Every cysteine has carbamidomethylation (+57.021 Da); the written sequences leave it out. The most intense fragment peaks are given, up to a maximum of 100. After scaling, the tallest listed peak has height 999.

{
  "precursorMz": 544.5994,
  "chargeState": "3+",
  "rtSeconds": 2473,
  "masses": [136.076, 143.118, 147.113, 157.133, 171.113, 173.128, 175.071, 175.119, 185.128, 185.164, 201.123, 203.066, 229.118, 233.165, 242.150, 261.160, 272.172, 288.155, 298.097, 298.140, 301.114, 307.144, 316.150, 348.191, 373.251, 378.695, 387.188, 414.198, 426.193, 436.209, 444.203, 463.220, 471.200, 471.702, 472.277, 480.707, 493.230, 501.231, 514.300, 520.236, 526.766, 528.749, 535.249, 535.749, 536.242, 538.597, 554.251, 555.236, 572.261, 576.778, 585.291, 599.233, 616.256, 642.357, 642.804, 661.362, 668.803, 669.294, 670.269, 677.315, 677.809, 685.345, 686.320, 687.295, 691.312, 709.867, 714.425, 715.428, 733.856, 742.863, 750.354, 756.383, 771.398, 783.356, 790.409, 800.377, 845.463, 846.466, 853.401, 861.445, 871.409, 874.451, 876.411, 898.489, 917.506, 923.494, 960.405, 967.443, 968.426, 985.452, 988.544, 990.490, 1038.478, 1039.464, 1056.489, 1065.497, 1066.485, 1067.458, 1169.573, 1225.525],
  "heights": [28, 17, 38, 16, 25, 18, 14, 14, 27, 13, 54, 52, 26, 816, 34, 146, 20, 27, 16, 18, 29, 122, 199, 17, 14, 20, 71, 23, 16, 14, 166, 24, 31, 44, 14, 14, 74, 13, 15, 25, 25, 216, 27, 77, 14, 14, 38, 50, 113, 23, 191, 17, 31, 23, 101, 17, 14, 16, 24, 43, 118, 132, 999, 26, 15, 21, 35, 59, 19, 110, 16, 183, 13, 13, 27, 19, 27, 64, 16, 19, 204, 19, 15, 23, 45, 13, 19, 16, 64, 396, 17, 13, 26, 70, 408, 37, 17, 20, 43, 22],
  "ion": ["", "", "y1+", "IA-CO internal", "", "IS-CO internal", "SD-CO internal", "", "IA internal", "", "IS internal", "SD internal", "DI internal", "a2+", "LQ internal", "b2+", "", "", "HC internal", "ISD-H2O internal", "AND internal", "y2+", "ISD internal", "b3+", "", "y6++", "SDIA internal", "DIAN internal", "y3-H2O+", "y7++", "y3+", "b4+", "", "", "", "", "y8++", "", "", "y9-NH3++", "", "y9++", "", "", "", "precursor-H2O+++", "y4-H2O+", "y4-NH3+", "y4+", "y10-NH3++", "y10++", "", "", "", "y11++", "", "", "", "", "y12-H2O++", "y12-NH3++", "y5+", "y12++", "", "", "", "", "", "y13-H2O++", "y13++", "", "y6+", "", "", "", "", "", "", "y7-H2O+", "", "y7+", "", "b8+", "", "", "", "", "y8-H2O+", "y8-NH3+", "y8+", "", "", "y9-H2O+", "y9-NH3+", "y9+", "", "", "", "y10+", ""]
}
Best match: FISDIANDALQHCK, probability 99%
Molecular formula: C70H110N20O23S; Mass error: -0.6 ppm; Matched intensity: 83%; Backbone bonds with an ion: 13 of 13; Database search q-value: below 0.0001; Protein match: Transcription initiation factor TFIID subunit 10 (TAF10, Q12962); Residues: 162-175; Precursor neutral mass: 1630.776 Da; Residues the ladder does not order: none

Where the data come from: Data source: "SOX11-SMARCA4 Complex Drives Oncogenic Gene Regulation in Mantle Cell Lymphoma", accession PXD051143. Sample origin: Homo sapiens. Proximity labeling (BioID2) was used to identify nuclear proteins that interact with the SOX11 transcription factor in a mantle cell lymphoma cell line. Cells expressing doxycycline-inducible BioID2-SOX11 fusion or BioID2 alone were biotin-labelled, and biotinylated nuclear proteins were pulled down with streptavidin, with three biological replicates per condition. Sample details: strain: JVM2; material: nuclear protein extract; genotype: BioID2-SOX11 fusion; treatment: doxycycline 0.1 ug/mL and biotin 50 uM; time: 24 h; extract: streptavidin pull-down of biotinylated proteins. Digest: trypsin. Instrument: Orbitrap Fusion Lumos, HCD.